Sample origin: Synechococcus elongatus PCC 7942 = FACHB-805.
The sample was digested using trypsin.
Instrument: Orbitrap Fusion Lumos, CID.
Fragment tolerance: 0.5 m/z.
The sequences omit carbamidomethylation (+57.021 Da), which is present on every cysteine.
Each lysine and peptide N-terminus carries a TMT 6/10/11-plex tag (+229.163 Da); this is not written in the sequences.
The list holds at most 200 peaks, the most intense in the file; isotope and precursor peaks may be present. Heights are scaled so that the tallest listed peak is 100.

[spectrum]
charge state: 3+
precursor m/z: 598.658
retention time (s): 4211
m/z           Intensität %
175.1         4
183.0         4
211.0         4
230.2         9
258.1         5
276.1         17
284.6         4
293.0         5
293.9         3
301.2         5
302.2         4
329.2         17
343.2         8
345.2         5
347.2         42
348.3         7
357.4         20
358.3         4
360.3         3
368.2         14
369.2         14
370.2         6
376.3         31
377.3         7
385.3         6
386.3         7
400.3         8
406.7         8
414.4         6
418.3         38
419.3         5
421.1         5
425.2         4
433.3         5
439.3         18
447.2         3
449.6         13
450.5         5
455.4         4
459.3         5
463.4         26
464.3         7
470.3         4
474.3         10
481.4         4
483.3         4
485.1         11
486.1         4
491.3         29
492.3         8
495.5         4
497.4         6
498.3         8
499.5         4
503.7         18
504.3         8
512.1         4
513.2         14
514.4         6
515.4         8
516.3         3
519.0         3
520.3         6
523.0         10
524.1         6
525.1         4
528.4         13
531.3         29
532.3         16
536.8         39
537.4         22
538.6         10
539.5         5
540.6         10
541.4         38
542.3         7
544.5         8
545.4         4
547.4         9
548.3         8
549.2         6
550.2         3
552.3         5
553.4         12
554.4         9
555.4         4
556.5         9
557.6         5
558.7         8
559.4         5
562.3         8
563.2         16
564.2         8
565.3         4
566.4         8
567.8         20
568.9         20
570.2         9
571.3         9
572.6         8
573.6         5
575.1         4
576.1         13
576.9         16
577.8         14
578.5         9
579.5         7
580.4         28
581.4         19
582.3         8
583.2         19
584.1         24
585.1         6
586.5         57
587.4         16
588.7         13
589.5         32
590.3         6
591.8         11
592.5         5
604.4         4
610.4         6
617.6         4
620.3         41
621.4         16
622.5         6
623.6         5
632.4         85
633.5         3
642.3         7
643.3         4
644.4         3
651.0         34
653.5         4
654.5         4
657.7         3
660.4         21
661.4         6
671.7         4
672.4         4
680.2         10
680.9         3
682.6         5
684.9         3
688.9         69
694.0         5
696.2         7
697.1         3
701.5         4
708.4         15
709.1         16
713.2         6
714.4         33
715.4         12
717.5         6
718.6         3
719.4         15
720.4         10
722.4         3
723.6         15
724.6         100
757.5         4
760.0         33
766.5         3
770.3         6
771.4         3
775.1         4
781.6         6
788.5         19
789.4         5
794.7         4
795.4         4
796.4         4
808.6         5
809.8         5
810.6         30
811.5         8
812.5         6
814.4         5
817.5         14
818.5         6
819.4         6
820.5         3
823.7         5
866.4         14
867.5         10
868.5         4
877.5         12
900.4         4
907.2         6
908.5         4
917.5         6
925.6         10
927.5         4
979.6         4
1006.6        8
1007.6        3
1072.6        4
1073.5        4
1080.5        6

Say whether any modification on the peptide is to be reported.
No reportable modification.

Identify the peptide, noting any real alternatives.
ALTAQYEQELAATR
Certainty: 99%

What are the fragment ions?
175.1 -> y1+ | 276.1 -> y2+ | 301.2 -> b1+ | 329.2 -> y3-H2O+ | 347.2 -> y3+ | 418.3 -> y4+ | 419.3 -> y4+ isotope | 515.4 -> b3+ | 516.3 -> b3+ isotope | 531.3 -> y5+ | 567.8 -> b8++ | 586.5 -> b4+ | 587.4 -> b4+ isotope | 632.4 -> b9++ | 660.4 -> y6+ | 661.4 -> y6+ isotope | 688.9 -> b10++ | 714.4 -> b5+ | 715.4 -> b5+ isotope | 724.6 -> b11++ | 760.0 -> b12++ | 788.5 -> y7+ | 789.4 -> y7+ isotope | 810.6 -> b13++ | 877.5 -> b6+ | 917.5 -> y8+ | 1006.6 -> b7+ | 1007.6 -> b7+ isotope | 1080.5 -> y9+